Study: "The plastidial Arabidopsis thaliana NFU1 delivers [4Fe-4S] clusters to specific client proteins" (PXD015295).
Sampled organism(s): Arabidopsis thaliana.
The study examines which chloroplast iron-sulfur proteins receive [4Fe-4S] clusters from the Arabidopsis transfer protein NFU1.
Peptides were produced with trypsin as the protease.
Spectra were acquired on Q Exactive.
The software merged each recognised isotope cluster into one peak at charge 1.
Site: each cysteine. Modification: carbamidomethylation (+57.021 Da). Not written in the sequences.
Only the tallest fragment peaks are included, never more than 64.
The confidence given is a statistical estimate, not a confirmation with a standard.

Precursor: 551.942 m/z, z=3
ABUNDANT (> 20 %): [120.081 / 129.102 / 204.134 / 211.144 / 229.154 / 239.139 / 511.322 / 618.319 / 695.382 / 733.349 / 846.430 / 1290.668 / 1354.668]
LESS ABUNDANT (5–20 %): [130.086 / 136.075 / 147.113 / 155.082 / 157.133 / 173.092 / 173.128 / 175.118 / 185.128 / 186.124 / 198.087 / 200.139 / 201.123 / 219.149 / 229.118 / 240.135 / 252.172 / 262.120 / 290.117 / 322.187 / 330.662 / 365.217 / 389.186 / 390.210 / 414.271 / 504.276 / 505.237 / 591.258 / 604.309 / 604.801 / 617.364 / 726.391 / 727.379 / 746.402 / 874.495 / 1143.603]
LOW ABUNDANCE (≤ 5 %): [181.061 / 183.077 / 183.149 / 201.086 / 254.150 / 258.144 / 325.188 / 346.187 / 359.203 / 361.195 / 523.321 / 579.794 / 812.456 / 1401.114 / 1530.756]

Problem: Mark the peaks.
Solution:
mz,ion
175.118,y(1) +R
504.276,y(4) +EIS
617.364,y(5) +I
746.402,y(6) +E
874.495,y(7) +K
604.309,y(10)++ +GM(+15.99)E
1354.668,y(11) +F
727.379,y(12)++ +V
201.086,b(2) +EA
1143.603,y(10)-CH4SO
1290.668,y(11)-CH4SO
183.077,b(2)-H2O
173.092,a(2)
120.081,immonium F

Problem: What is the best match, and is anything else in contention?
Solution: EAVFGM(+15.99)EKEIEISR
Certainty: confident, 99%

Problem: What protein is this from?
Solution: Chaperone protein dnaJ A6, chloroplastic (DJA6, Q9SJZ7), residues 207 to 220 (shared; other genes: 1).

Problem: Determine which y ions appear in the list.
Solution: y1, y4, y5, y6, y7, y10, y11 and y12.

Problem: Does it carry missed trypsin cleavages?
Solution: 1 missed: after K8.

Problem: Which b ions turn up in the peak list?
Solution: b2.